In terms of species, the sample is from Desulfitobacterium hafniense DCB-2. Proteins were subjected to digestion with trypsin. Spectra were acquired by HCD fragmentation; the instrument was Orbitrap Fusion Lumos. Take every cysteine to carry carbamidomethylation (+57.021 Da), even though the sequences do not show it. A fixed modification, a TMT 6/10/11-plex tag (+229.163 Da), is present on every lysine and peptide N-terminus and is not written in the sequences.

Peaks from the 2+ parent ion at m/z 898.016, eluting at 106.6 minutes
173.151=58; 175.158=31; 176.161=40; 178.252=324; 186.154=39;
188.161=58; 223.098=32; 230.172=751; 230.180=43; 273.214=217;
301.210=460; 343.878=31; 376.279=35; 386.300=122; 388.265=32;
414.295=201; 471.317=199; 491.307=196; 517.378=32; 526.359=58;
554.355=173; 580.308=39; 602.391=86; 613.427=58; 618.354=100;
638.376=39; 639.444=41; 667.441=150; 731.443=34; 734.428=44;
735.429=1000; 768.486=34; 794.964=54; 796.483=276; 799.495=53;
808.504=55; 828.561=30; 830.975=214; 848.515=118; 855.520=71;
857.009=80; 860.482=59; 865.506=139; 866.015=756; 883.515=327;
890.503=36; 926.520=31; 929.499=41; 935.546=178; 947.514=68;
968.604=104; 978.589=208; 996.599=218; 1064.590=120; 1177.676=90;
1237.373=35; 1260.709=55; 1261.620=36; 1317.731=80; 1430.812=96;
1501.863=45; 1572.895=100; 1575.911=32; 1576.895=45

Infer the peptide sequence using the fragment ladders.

The precursor is at m/z 898.016, its charge is 2+, and its neutral mass is 1794.017 Da.

y series | from C-terminus | start H2O + H+ (19.018):
y2 491.307: +472.289 = a gap (could be D + K(+229.16), in either order)
y3 638.376: +147.069 = F
y4 735.429: +97.053 = P
y5 848.515: +113.086 = L/I
y6 935.546: +87.031 = S
y7 1064.590: +129.044 = E
y8 1177.676: +113.086 = L/I
From the last y ion to the intact peptide (MH+): 617.35 = a gap (residues unknown)

For the b series, read from the N-terminus and start from a proton (1.007):
b1 301.210: +300.203 = A with the terminal +229.16
b2 414.295: +113.085 = L/I
b3 471.317: +57.022 = G
b4 618.354: +147.037 = M(+15.99)
b5 731.443: +113.089 = L/I
b6 860.482: +129.039 = E
b7 947.514: +87.032 = S

Reading, N- to C-terminus: ALGM[+15.9949]LESLPF[472.289] (unresolved stretches are given as masses). Leu and Ile weigh the same, so both are written L.

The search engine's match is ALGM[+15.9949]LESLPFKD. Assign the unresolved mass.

The gap of 472.289 is K[+229.1629]D, calculated 472.285.
Whole peptide: calculated 1794.000 Da, measured 1794.017.

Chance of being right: 99%
Fragment assignments: 491.307: y2, 638.376: y3, 735.429: y4, 848.515: y5, 935.546: y6, 1064.590: y7, 1177.676: y8, 301.210: b1, 414.295: b2, 471.317: b3, 618.354: b4, 731.443: b5, 860.482: b6, 947.514: b7, 1260.709: y9-64, 1317.731: y10-64, 1430.812: y11-64, 554.355: b4-64, 667.441: b5-64, 796.483: b6-64, 883.515: b7-64, 929.499: b7-18, 996.599: b8-64, 273.214: a1, 386.300: a2, 866.015: parent-64^2, 602.391: internal-PFK, 230.172: intact tag